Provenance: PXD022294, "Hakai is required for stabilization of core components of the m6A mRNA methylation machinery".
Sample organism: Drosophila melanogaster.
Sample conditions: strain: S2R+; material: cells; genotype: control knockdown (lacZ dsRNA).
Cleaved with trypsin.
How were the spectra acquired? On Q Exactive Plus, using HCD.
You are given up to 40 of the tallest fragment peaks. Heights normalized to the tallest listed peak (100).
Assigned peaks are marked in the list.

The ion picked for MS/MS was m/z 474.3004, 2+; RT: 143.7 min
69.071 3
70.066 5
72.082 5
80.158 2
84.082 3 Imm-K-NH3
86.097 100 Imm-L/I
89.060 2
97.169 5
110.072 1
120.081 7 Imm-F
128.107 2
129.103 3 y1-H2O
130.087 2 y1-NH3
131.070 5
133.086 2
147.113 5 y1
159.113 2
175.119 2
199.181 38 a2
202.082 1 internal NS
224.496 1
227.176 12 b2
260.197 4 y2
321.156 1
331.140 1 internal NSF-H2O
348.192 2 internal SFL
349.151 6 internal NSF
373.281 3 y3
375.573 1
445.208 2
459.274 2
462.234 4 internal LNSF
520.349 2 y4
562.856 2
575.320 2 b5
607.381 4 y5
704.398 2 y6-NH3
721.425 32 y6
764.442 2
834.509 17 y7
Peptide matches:
- ILNSFLLK 99%
PTMs: none; Monoisotopic mass: 946.5852 Da; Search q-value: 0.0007; Protein: MMS19 nucleotide excision repair protein (Mms19, Q95U54); Protein positions: 376-383; Organism: Drosophila melanogaster; Observed mass: 946.586 Da